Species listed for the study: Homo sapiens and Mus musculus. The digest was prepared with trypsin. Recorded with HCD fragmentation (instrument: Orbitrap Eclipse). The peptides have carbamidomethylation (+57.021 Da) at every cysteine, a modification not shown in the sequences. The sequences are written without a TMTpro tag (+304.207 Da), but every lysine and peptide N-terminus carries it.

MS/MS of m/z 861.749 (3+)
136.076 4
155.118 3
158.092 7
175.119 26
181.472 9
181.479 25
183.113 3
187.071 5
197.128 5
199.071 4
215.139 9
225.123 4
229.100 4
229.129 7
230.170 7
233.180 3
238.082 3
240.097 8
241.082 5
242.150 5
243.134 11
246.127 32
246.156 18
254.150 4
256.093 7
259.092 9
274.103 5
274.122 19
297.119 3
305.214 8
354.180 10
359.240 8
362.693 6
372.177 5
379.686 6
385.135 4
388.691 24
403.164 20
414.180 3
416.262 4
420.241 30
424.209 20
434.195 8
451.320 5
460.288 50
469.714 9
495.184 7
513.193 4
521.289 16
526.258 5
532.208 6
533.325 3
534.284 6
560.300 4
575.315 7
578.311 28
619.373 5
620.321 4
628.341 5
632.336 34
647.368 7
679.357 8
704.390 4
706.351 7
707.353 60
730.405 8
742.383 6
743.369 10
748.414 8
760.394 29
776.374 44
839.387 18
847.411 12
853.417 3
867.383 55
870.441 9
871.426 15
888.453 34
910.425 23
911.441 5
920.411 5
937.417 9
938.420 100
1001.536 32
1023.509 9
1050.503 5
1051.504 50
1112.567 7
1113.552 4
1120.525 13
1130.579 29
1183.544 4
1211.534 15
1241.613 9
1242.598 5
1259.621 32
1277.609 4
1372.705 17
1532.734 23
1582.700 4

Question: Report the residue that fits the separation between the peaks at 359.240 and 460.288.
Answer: Difference 101.048, in line with threonine (T) (residue mass 101.048).

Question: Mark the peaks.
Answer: b(6) 938.420; b(4) 707.353; b(5) 867.383; y(4) 460.288; b(7) 1051.504; y(6) 632.336; y(8) 888.453; y(9) 1001.536; internal IC-CO 246.127; y(11) 1259.621; b(1) 420.241; y(7) 760.394; y(10) 1130.579; b(3) 578.311; y(1) 175.119; a(6) 910.425; y(13) 1532.734; internal CLE 403.164; internal IC 274.122; a(5) 839.387; y(2) 246.156; y(12) 1372.705; b(2) 521.289; b(8) 1211.534; y(8)-NH3 871.426; internal LE 243.134; y(7)-NH3 743.369; y(8)-H2O 870.441; a(7) 1023.509; internal EE 259.092; internal TI 215.139; y(11)-H2O 1241.613; a(4) 679.357; intact tag 305.214; y(3) 359.240; internal GDT-H2O 256.093; y(2)-NH3 229.129; y(5) 575.315; y(10)-H2O 1112.567; y(1)-NH3 158.092; y(7)-H2O 742.383; internal CLEE 532.208; y(11)-NH3 1242.598; internal LEE 372.177; internal LQ 242.150; internal EE-H2O 241.082; internal GE 187.071; internal GDT 274.103; internal TI-H2O 197.128; b(6)-H2O 920.411; y(10)-NH3 1113.552; internal LE-H2O 225.123; a(8) 1183.544; b(3)-H2O 560.300; b(11) 1582.700

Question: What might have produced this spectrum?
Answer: DTGECAICLEELQQGDTIAR
Chance of being right: 0.99